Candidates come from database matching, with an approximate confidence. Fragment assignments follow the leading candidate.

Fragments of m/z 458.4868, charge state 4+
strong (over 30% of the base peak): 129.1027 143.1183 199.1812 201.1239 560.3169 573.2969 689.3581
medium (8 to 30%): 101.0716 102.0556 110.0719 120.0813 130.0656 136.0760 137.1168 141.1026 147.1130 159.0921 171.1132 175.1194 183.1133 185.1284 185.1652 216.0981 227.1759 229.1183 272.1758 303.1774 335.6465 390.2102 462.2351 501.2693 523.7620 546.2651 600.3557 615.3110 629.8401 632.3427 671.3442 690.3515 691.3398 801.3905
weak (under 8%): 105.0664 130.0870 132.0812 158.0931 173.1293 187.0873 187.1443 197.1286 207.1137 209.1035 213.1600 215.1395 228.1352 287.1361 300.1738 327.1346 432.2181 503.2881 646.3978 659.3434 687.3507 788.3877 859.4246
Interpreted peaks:
101.07 imm(Q)
102.06 imm(E)
110.07 imm(H)
158.09 y1-17
173.13 a2
175.12 y1
183.11 b2-18
201.12 b2
287.14 internal SQA
303.18 y3
432.22 y4
546.27 y5
659.34 y6
690.35 b7-17
691.34 b13-18(2+)
788.39 y7
859.42 y8
Peptide matches:
1) ISQAVHAAH(cam)AEINEAGR [35%]
2) ISQAVH(cam)AAHAEINEAGR [30%]
These differ only in where the modification sits.
Neutral mass: 1829.918 Da

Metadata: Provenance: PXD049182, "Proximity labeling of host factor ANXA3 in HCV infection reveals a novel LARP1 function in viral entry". Sample conditions: organism: Homo sapiens; hepatitis C virus; strain: Huh7.5; material: cell lysate streptavidin pull-down; extract: biotinylated proteins, streptavidin enrichment, in-gel trypsin digest. The sample was digested using trypsin. MS instrument: Q Exactive | fragmentation: HCD.